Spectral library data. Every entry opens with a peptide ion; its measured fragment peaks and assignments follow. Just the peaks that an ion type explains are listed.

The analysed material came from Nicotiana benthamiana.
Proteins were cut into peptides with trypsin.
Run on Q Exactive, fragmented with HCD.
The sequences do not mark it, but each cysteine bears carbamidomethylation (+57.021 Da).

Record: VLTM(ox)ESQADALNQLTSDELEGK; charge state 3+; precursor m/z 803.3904
185.16 32 "a2"
204.13 20 "y2"
213.16 15 "b2"
315.17 16 "y3-H2O"
333.18 17 "y3"
446.26 15 "y4"
575.31 13 "y5"
690.33 13 "y6"
777.37 38 "y7"
787.37 16 "b7-H2O"
878.41 100 "y8"
991.49 66 "y9"
1044.47 20 "b10-H2O"
1062.48 30 "b10"
1102.54 15 "y10-NH3"
1119.55 15 "y10"
1233.60 34 "y11"
Reliability: 0.99